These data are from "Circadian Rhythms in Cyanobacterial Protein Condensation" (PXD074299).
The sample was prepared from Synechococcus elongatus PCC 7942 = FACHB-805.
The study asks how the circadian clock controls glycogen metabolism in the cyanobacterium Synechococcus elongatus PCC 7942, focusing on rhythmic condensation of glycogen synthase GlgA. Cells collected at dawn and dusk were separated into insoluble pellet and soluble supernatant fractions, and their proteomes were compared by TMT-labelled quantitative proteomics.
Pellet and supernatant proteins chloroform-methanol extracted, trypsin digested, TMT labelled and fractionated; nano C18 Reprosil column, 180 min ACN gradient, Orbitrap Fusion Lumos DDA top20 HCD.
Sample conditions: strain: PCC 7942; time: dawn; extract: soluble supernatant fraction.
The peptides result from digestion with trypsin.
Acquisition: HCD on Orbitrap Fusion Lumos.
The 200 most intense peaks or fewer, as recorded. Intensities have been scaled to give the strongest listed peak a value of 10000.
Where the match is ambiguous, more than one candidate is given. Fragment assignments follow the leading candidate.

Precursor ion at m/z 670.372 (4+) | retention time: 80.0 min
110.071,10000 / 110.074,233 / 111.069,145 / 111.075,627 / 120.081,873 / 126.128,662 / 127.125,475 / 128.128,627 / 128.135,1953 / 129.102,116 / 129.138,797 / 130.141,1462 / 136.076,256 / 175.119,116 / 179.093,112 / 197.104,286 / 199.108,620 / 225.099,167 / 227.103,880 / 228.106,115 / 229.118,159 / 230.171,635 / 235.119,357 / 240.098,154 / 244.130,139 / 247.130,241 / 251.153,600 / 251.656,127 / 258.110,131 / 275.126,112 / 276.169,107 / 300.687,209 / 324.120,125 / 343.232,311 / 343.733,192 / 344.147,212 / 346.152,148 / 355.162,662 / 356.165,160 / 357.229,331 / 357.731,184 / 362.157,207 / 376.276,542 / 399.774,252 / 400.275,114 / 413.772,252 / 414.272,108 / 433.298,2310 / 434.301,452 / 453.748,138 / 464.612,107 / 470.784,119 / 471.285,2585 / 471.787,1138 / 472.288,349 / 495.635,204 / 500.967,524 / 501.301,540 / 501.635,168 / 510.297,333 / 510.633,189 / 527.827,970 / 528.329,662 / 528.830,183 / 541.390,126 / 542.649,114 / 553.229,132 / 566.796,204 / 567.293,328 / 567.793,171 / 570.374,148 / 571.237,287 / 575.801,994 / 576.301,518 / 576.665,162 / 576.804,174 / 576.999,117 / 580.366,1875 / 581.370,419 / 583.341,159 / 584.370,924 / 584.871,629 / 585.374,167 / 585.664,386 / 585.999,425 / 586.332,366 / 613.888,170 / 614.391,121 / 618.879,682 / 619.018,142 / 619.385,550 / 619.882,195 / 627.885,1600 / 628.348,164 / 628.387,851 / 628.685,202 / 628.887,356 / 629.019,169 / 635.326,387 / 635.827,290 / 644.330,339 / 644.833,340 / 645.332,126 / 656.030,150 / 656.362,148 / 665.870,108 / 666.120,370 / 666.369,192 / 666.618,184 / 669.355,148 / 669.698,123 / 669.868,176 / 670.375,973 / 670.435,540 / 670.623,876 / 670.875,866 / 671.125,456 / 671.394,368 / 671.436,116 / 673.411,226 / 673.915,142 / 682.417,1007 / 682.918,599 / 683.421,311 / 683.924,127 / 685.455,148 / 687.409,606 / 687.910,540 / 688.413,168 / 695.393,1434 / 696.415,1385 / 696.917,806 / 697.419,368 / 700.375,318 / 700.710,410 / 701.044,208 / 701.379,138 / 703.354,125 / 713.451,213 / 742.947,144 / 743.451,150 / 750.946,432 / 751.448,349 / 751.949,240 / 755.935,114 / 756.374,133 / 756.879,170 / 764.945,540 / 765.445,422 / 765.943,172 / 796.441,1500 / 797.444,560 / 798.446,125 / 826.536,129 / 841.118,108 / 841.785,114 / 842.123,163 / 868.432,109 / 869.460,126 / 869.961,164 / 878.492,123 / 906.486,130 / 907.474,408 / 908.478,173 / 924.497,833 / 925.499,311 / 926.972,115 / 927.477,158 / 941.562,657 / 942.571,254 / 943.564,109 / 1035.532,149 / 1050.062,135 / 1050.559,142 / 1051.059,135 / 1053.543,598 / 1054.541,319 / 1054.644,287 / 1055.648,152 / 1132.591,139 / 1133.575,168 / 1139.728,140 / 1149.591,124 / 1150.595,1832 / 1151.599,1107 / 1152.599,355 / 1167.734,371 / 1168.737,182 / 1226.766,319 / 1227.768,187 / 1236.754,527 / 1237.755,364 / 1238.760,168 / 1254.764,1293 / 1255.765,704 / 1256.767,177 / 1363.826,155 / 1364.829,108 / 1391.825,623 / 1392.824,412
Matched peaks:
| m/z | ion |
|---|---|
| 110.071 | Imm-H |
| 111.075 | Imm-H isotope |
| 120.081 | Imm-F |
| 126.128 | reporter |
| 127.125 | reporter |
| 128.128 | reporter |
| 128.135 | reporter |
| 129.138 | reporter |
| 130.141 | reporter |
| 197.104 | int SH-CO |
| 199.108 | int PE-CO |
| 225.099 | int SH |
| 227.103 | int PE |
| 228.106 | int PE isotope |
| 229.118 | int ID |
| 230.171 | intact tag |
| 235.119 | int HP |
| 240.098 | int EQ-H2O |
| 247.130 | int HH-CO |
| 251.153 | b(2) 2+ |
| 251.656 | b(2) 2+ isotope |
| 258.110 | int EQ |
| 275.126 | int HH |
| 300.687 | b(3) 2+ |
| 344.147 | int SHH-H2O |
| 355.162 | int PEQ |
| 356.165 | int PEQ isotope |
| 357.229 | b(4) 2+ |
| 357.731 | b(4) 2+ isotope |
| 362.157 | int SHH |
| 376.276 | y(1) |
| 413.772 | b(5) 2+ |
| 414.272 | b(5) 2+ isotope |
| 433.298 | y(2) |
| 434.301 | y(2) isotope |
| 453.748 | y(6)-H2O 2+ |
| 464.612 | b(10) 3+ |
| 471.285 | b(6) 2+ |
| 471.787 | b(6) 2+ isotope |
| 472.288 | b(6) 2+ 2nd isotope |
| 501.301 | b(2) |
| 510.297 | b(11) 3+ |
| 510.633 | b(11) 3+ isotope |
| 527.827 | b(7) 2+ |
| 528.329 | b(7) 2+ isotope |
| 528.830 | b(7) 2+ 2nd isotope |
| 542.649 | b(12) 3+ |
| 566.796 | y(8)-H2O 2+ |
| 567.293 | y(8)-NH3 2+ |
| 567.793 | y(8)-NH3 2+ isotope |
| 571.237 | int PEQTD |
| 575.801 | y(8) 2+ |
| 576.301 | y(8) 2+ isotope |
| 576.804 | y(8) 2+ 2nd isotope |
| 580.366 | y(3) |
| 581.370 | y(3) isotope |
| 583.341 | b(3)-NH3 |
| 584.370 | b(8) 2+ |
| 584.871 | b(8) 2+ isotope |
| 585.374 | b(8) 2+ 2nd isotope |
| 585.664 | b(13) 3+ |
| 585.999 | b(13) 3+ isotope |
| 586.332 | b(13) 3+ 2nd isotope |
| 618.879 | b(9)-H2O 2+ |
| 619.385 | b(9)-H2O 2+ isotope |
| 619.882 | b(9)-H2O 2+ 2nd isotope |
| 627.885 | b(9) 2+ |
| 628.348 | b(14) 3+ |
| 628.387 | b(9) 2+ isotope |
| 628.685 | b(14) 3+ isotope |
| 628.887 | b(9) 2+ 2nd isotope |
| 629.019 | b(14) 3+ 2nd isotope |
| 635.326 | y(9)-H2O 2+ |
| 635.827 | y(9)-H2O 2+ isotope |
| 644.330 | y(9) 2+ |
| 644.833 | y(9) 2+ isotope |
| 645.332 | y(9) 2+ 2nd isotope |
| 665.870 | precursor-H2O 4+ |
| 666.120 | precursor-NH3 4+ |
| 666.369 | precursor-NH3 4+ isotope |
| 666.618 | precursor-NH3 4+ 2nd isotope |
| 670.375 | precursor 4+ |
| 670.623 | precursor 4+ isotope |
| 670.875 | precursor 4+ 2nd isotope |
| 671.125 | precursor 4+ 3rd isotope |
| 685.455 | a(4) |
| 687.409 | b(10)-H2O 2+ |
| 687.910 | b(10)-H2O 2+ isotope |
| 688.413 | b(10)-H2O 2+ 2nd isotope |
| 695.393 | y(4) |
| 696.415 | b(10) 2+ |
| 696.917 | b(10) 2+ isotope |
| 697.419 | b(10) 2+ 2nd isotope |
| 700.375 | b(16) 3+ |
| 700.710 | b(16) 3+ isotope |
| 701.044 | b(16) 3+ 2nd isotope |
| 701.379 | b(16) 3+ 3rd isotope |
| 713.451 | b(4) |
| 755.935 | b(11)-H2O 2+ |
| 756.374 | y(11) 2+ |
| 756.879 | y(11) 2+ isotope |
| 764.945 | b(11) 2+ |
| 765.445 | b(11) 2+ isotope |
| 765.943 | b(11) 2+ 2nd isotope |
| 796.441 | y(5) |
| 797.444 | y(5) isotope |
| 798.446 | y(5) 2nd isotope |
| 826.536 | b(5) |
| 869.460 | y(13) 2+ |
| 869.961 | y(13) 2+ isotope |
| 906.486 | y(6)-H2O |
| 907.474 | y(6)-NH3 |
| 908.478 | y(6)-NH3 isotope |
| 924.497 | y(6) |
| 925.499 | y(6) isotope |
| 926.972 | y(14) 2+ |
| 927.477 | y(14) 2+ isotope |
| 941.562 | b(6) |
| 942.571 | b(6) isotope |
| 943.564 | b(6) 2nd isotope |
| 1035.532 | y(7)-H2O |
| 1050.062 | b(16) 2+ |
| 1050.559 | b(16) 2+ isotope |
| 1051.059 | b(16) 2+ 2nd isotope |
| 1053.543 | y(7) |
| 1054.541 | y(7) isotope |
| 1054.644 | b(7) |
| 1055.648 | b(7) isotope |
| 1132.591 | y(8)-H2O |
| 1133.575 | y(8)-NH3 |
| 1139.728 | a(8) |
| 1150.595 | y(8) |
| 1151.599 | y(8) isotope |
| 1152.599 | y(8) 2nd isotope |
| 1167.734 | b(8) |
| 1168.737 | b(8) isotope |
| 1226.766 | a(9) |
| 1227.768 | a(9) isotope |
| 1236.754 | b(9)-H2O |
| 1237.755 | b(9)-H2O isotope |
| 1238.760 | b(9)-H2O 2nd isotope |
| 1254.764 | b(9) |
| 1255.765 | b(9) isotope |
| 1256.767 | b(9) 2nd isotope |
| 1363.826 | a(10) |
| 1364.829 | a(10) isotope |
| 1391.825 | b(10) |
| 1392.824 | b(10) isotope |
Leading candidate: (+229.16)-RDVLIDLLSHHPEQTDFGK(+229.16)
ID confidence: confident, 99%
Other contenders: nothing close
Explained intensity: 88% | Bond coverage: 17 of 18 | Protein: Glucose-1-phosphate adenylyltransferase (glgC, Q31QN4) | Protein positions: 218-236 | Taxon: Synechococcus elongatus | Precursor neutral mass: 2677.459 Da | Order not shown by the fragments: R1-D2